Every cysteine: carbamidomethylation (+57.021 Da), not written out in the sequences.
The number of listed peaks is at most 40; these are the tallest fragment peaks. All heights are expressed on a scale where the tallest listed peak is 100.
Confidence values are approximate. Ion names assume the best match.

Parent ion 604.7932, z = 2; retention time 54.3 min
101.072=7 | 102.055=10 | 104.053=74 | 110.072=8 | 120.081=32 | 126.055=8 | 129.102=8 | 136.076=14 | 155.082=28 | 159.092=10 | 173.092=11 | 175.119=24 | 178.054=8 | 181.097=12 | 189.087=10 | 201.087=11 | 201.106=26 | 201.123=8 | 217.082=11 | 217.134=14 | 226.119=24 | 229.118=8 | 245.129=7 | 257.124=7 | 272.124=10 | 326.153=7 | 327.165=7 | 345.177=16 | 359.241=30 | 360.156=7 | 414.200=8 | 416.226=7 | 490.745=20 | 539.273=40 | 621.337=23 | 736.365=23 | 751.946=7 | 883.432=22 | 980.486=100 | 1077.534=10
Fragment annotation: [(104.05, "immonium M"), (120.08, "immonium F"), (175.12, "y1"), (201.11, "a2"), (217.13, "internal PF-CO"), (245.13, "internal PF"), (326.15, "b3"), (359.24, "y3"), (360.16, "internal PFD"), (490.75, "y8^2"), (539.27, "y9^2"), (621.34, "y5"), (736.37, "y6"), (883.43, "y7"), (980.49, "y8"), (1077.53, "y9")]
Putative IDs:
1. MPPFDFDALR | almost certain, 99%
Calculated monoisotopic mass: 1207.5696 Da
Matched intensity: 64%
Backbone bonds with an ion: 7 of 9
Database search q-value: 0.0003
Order not fixed by the main ion series: F6-D7, A8-L9

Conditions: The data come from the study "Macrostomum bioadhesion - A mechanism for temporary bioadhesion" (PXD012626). Species of origin: Macrostomum lignano. Enzymatic digestion was performed using trypsin. Peptides were fragmented with HCD and the spectra were recorded on Q Exactive.